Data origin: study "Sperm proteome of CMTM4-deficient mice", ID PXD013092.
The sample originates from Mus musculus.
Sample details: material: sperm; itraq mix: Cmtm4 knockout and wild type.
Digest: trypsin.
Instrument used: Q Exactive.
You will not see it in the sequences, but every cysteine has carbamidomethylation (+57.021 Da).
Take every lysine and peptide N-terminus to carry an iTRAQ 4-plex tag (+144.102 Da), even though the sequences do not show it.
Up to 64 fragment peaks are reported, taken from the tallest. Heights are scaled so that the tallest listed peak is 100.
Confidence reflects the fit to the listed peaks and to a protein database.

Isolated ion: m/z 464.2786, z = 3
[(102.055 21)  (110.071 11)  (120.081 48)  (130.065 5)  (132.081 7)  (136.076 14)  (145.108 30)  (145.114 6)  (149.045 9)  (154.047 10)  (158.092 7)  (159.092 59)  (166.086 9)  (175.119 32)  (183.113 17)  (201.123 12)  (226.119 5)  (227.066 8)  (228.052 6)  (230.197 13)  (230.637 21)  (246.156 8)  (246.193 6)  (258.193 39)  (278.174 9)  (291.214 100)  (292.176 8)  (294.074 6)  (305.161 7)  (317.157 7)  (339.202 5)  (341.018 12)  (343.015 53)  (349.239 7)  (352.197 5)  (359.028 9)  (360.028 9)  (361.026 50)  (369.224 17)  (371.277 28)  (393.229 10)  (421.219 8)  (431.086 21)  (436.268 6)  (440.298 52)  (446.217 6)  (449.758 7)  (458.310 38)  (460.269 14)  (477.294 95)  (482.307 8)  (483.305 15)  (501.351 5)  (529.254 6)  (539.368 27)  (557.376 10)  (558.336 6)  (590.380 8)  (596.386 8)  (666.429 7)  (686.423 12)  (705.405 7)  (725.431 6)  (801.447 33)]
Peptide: LISVEDLWK
How sure: 0.99
Other possibilities: none found
Calculated monoisotopic mass: 1389.8111 Da
Precursor mass error: +2.0 ppm
Explained intensity: 55%
Order not fixed by the main ion series: none
Fragment annotation:
291.214 → y1
477.294 → y2
590.380 → y3
705.405 → y4
258.193 → b1
371.277 → b2
458.310 → b3
557.376 → b4
686.423 → b5
801.447 → b6
460.269 → y2-NH3
230.637 → y2-NH3 2+
440.298 → b3-H2O
539.368 → b4-H2O
230.197 → a1
183.113 → int(IS-H2O)
201.123 → int(IS)
102.055 → immonium E
159.092 → immonium W
145.108 → cleaved tag